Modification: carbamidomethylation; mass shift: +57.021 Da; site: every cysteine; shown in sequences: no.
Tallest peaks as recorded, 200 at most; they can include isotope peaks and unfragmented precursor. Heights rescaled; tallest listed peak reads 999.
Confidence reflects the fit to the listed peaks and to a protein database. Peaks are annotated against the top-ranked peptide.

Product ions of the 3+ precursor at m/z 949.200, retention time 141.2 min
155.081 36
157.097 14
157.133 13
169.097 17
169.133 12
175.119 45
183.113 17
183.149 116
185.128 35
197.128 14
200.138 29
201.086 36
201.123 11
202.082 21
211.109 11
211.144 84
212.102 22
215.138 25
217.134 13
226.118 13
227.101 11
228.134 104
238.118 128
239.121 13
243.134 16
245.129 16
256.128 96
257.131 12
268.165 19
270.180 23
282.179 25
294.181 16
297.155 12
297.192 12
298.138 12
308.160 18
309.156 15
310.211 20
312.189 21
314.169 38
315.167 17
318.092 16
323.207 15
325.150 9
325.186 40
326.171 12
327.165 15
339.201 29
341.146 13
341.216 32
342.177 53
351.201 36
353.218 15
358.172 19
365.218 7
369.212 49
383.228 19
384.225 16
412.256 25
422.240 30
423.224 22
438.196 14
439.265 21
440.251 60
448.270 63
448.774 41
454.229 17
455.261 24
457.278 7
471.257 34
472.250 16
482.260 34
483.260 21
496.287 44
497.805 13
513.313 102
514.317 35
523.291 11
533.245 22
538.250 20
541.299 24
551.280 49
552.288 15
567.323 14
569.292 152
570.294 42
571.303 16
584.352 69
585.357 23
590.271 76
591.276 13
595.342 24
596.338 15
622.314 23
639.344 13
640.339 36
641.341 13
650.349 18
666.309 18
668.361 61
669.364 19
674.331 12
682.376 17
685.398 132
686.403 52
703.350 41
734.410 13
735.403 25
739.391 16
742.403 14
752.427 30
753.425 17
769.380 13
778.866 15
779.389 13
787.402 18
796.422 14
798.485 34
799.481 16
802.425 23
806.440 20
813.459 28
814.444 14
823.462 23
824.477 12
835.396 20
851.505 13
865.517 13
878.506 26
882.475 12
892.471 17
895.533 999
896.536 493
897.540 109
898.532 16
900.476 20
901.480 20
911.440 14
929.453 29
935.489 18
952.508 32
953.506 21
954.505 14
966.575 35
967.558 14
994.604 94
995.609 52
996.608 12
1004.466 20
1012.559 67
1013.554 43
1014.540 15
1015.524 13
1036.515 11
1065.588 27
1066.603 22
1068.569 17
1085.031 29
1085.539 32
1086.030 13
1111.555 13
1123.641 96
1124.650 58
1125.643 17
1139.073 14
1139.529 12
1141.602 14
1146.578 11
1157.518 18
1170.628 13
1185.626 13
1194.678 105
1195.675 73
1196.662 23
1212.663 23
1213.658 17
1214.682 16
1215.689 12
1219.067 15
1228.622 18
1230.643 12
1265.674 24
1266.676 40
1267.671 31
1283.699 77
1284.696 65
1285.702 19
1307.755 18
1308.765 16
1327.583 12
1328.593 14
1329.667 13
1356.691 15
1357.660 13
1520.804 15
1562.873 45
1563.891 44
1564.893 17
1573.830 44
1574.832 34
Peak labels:
y1 +R: 175.119
y5: 513.313
y6 +A: 584.352
y7 +T: 685.398
y8 +I: 798.485
y9 +P: 895.533
y9(2+): 448.270
y10 +V: 994.604
y10(2+): 497.805
y11 +E: 1123.641
y12 +A: 1194.678
y13 +L: 1307.755
y16 +PGT: 1562.873
b2 +GV: 157.097
b3 +L: 270.180
b4 +N: 384.225
b5 +S: 471.257
b7 +PA: 639.344
b8 +L: 752.427
b9 +A: 823.462
b10 +E: 952.508
b11 +I: 1065.588
b12 +F: 1212.663
b13 +A: 1283.699
y5-17: 496.287
y6-17: 567.323
y7-17: 668.361
y9-17: 878.506
y9-18(2+): 439.265
y18-17(2+): 882.475
b5-17: 454.229
b6-17: 551.280
b7-17: 622.314
b8-18: 734.410
b8-17: 735.403
b9-17: 806.440
b10-17: 935.489
b13-18: 1265.674
b13-17: 1266.676
b16-18: 1520.804
internal PG: 155.081
internal AL-28: 157.133
internal PA: 169.097
internal VP-28: 169.133
internal PI-28: 183.149
internal AL: 185.128
internal VP: 197.128
internal LN-28: 200.138
internal AE: 201.086
internal NS: 202.082
internal PI: 211.144
internal TL: 215.138
internal APG: 226.118
internal LN: 228.134
internal SPA-18: 238.118
internal EI: 243.134
internal SPA: 256.128
internal PLG: 268.165
internal PAL: 282.179
internal PIT-18: 294.181
internal LNS-18: 297.155
internal EVP-18: 308.160
internal VPI: 310.211
internal PIT: 312.189
internal LAE: 314.169
internal LNS: 315.167
internal EVP: 326.171
internal APGT: 327.165
internal APLG: 339.201
internal PALA: 353.218
internal SPAL: 369.212
internal PITA: 383.228
internal PGTLA: 440.251
internal PALAE: 482.260
internal PGTLAE: 569.292
internal PALAEI: 595.342
internal SPA-18 M+1: 239.121
internal SPA M+1: 257.131
y9(2+) M+1: 448.774
internal PALAE M+1: 483.260
y5 M+1: 514.317
b6-17 M+1: 552.288
internal PGTLAE M+1: 570.294
internal PGTLAE M+2: 571.303
y6 M+1: 585.357
y7-17 M+1: 669.364
y7 M+1: 686.403
b8 M+1: 753.425
y8 M+1: 799.481
y9 M+1: 896.536
y9 M+2: 897.540
b10 M+1: 953.506
b10 M+2: 954.505
y10 M+1: 995.609
y10 M+2: 996.608
y11 M+1: 1124.650
y11 M+2: 1125.643
y12 M+1: 1195.675
b12 M+1: 1213.658
b13-17 M+1: 1267.671
b13 M+1: 1284.696
b13 M+2: 1285.702
y13 M+1: 1308.765
Match: GVLNSPALAEIFAPGTLAEVPITAPLGAR (0.99)
PTMs: none
Elemental formula: C130H213N33O38
Monoisotopic mass: 2844.5749 Da
Intensity explained: 73%
Backbone bonds with an ion: 21 of 28
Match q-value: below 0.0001
Species: Ruegeria pomeroyi

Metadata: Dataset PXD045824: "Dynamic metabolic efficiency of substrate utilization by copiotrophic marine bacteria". Species in the dataset: Alteromonas macleodii and Ruegeria pomeroyi DSS-3. Proteins were cut into peptides with trypsin. The data come from Orbitrap Fusion.